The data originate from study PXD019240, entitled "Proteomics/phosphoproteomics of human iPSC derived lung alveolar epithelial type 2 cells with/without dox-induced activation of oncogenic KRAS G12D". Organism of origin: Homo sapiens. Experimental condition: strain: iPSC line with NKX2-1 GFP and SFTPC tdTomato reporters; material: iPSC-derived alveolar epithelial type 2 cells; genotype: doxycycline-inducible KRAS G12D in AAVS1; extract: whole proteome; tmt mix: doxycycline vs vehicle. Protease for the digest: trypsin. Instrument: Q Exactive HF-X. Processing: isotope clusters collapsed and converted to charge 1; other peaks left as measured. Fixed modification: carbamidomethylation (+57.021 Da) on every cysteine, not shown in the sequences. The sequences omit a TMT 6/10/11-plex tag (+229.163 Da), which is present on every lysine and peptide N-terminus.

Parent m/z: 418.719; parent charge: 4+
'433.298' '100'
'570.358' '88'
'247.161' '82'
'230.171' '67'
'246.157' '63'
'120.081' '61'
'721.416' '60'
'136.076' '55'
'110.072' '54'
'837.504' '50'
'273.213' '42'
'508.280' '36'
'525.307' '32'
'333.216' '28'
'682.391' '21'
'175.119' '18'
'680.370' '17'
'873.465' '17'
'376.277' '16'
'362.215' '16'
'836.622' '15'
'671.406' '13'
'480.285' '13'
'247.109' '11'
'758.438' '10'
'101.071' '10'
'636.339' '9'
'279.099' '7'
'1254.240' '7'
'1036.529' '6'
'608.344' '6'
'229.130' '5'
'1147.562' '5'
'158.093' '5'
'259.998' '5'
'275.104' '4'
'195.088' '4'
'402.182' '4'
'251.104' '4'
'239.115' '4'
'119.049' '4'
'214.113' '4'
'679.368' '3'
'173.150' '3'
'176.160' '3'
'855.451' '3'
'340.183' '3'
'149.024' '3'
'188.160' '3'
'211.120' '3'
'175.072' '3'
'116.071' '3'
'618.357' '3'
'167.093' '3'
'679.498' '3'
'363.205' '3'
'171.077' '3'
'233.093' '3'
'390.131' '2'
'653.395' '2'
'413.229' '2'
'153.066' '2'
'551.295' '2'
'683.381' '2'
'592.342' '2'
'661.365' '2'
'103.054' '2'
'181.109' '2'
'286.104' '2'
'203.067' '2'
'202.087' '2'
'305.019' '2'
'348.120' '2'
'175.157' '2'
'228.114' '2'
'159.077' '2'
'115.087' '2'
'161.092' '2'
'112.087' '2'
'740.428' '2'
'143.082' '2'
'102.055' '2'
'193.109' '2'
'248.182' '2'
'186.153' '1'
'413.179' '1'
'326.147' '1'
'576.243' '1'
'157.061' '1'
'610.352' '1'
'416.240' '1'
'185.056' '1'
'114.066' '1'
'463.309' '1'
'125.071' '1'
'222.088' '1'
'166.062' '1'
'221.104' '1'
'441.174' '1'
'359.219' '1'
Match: MFQYDSTHGK, 99%
Modified residues: only the fixed ones; Monoisotopic mass: 1670.8492 Da; Matched intensity: 53%; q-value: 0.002; From protein: Glyceraldehyde-3-phosphate dehydrogenase (GAPDH, P04406); Species: Homo sapiens; Observed mass: 1670.847 Da; Order not fixed by the main ion series: M1-F2
Peak labels: y2 433.298; y3 570.358; cleaved tag 230.171; imm. F 120.081; imm. Y 136.076; imm. H 110.072; b2 508.280; a1 333.216; y6 873.465; y1 376.277; y4 671.406; a2 480.285; y5 758.438; imm. Q 101.071; b3 636.339; int(YD) 279.099; y7 1036.529; a3 608.344; y8-NH3 1147.562; int(HG) 195.088; int(YD-CO) 251.104; int(TH) 239.115; y6-H2O 855.451; int(TH-CO) 211.120; int(DS-CO) 175.072; int(HG-CO) 167.093; y4-H2O 653.395; int(DS) 203.067; y5-H2O 740.428; int(STH) 326.147; int(DS-H2O) 185.056; int(TH-H2O) 221.104; int(DSTH) 441.174